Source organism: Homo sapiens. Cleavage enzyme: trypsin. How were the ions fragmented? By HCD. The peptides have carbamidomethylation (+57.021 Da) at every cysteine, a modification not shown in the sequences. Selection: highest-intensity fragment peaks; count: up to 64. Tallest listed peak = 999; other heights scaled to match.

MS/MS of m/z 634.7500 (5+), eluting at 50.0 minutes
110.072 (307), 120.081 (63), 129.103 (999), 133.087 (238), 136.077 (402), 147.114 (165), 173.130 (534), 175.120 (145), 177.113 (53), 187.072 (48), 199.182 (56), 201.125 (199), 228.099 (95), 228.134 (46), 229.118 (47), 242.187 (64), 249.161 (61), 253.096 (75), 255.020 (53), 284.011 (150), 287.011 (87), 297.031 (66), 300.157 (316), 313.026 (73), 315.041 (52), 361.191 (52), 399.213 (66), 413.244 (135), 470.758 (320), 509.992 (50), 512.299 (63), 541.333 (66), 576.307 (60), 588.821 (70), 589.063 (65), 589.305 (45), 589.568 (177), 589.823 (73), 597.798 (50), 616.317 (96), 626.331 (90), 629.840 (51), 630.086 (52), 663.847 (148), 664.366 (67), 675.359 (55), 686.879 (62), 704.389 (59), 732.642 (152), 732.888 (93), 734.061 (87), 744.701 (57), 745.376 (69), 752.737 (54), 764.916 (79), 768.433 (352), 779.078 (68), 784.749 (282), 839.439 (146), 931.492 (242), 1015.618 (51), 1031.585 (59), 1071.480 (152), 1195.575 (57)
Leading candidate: IKADIIYPGHGPVIHN(+0.98)AEAKIQQYISHR
Confidence in the match: probable, 85%
Mods: deamidation on N16
Formula: C144H225N41O40
Theoretical neutral mass: 3168.6833 Da
Error: +9.6 ppm
Intensity explained: 26%
Protein's organism: Homo sapiens
Neutral mass: 3168.714 Da
Order not shown by the fragments: I1-K2, A3-I5, Y7-P8, G9-N16, E18-I21, S26-H27
Marked peaks:
110.072 307 H immonium
120.081 63 ?
129.103 999 ?
133.087 238 ?
136.077 402 Y immonium
147.114 165 ?
173.130 534 ?
175.120 145 y1
177.113 53 ?
187.072 48 ?
199.182 56 ?
201.125 199 ?
228.099 95 ?
228.134 46 ?
229.118 47 ?
242.187 64 b2
249.161 61 ?
253.096 75 ?
255.020 53 ?
284.011 150 ?
287.011 87 ?
297.031 66 ?
300.157 316 internal ADI
313.026 73 ?
315.041 52 ?
361.191 52 ?
399.213 66 y3
413.244 135 internal ADII
470.758 320 ?
509.992 50 ?
512.299 63 y4
541.333 66 b5
576.307 60 b16+++
588.821 70 ?
589.063 65 ?
589.305 45 ?
589.568 177 ?
589.823 73 ?
597.798 50 ?
616.317 96 ?
626.331 90 ?
629.840 51 ?
630.086 52 ?
663.847 148 ?
664.366 67 ?
675.359 55 y5
686.879 62 y11++
704.389 59 ?
732.642 152 ?
732.888 93 ?
734.061 87 ?
744.701 57 ?
745.376 69 ?
752.737 54 y20+++
764.916 79 ?
768.433 352 ?
779.078 68 ?
784.749 282 ?
839.439 146 y22+++
931.492 242 y7
1015.618 51 ?
1031.585 59 ?
1071.480 152 ?
1195.575 57 ?